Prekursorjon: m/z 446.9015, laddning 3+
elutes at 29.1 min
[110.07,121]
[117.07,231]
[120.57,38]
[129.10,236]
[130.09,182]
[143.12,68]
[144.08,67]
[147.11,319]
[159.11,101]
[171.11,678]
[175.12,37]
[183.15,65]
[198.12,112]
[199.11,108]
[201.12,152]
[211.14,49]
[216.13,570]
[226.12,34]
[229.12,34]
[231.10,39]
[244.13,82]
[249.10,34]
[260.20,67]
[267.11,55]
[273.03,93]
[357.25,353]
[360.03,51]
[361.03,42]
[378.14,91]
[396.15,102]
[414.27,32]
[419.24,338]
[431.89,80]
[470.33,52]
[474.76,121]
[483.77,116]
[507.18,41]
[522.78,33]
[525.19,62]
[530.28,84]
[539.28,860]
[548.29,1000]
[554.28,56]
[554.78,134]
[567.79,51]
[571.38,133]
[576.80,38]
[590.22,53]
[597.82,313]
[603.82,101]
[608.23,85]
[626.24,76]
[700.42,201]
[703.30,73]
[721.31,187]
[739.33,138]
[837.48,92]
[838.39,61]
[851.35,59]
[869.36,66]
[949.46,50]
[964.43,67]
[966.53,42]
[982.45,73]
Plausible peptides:
- [Carbamidomethyl]-SVEEHETLPLK (more likely than not, 80%)
- another sequence or form (less likely, 20%)
Precursor neutral mass: 1337.683 Da
Fragment ions:
[110.07,121] (imm. H)
[117.07,231] (a1)
[120.57,38] (unknown)
[129.10,236] (y1-18)
[130.09,182] (y1-17)
[143.12,68] (unknown)
[144.08,67] (unknown)
[147.11,319] (y1)
[159.11,101] (unknown)
[171.11,678] (unknown)
[175.12,37] (unknown)
[183.15,65] (int LP-28)
[198.12,112] (unknown)
[199.11,108] (unknown)
[201.12,152] (int VE-28)
[211.14,49] (int LP)
[216.13,570] (a2)
[226.12,34] (b2-18)
[229.12,34] (int VE)
[231.10,39] (int ET)
[244.13,82] (b2)
[249.10,34] (int EH-18)
[260.20,67] (y2)
[267.11,55] (int EH)
[273.03,93] (unknown)
[357.25,353] (y3)
[360.03,51] (unknown)
[361.03,42] (unknown)
[378.14,91] (int EEH-18)
[396.15,102] (int EEH)
[414.27,32] (unknown)
[419.24,338] (y7^2)
[431.89,80] (unknown)
[470.33,52] (y4)
[474.76,121] (y8-18^2)
[483.77,116] (y8^2)
[507.18,41] (unknown)
[522.78,33] (unknown)
[525.19,62] (int EEHE)
[530.28,84] (unknown)
[539.28,860] (y9-18^2)
[548.29,1000] (y9^2)
[554.28,56] (unknown)
[554.78,134] (unknown)
[567.79,51] (unknown)
[571.38,133] (y5)
[576.80,38] (unknown)
[590.22,53] (unknown)
[597.82,313] (y10^2)
[603.82,101] (unknown)
[608.23,85] (unknown)
[626.24,76] (unknown)
[700.42,201] (y6)
[703.30,73] (unknown)
[721.31,187] (unknown)
[739.33,138] (unknown)
[837.48,92] (y7)
[838.39,61] (unknown)
[851.35,59] (b7-18)
[869.36,66] (b7)
[949.46,50] (unknown)
[964.43,67] (b8-18)
[966.53,42] (y8)
[982.45,73] (b8)

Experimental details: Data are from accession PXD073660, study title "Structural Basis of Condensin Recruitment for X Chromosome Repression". The sample under study is from Caenorhabditis elegans. The sample: treatment: BS3 cross-linking; dose: 0.5 mM BS3; extract: in-gel trypsin digest of cross-linked bands. Digestion of the proteins employed trypsin. Measured on Orbitrap Ascend.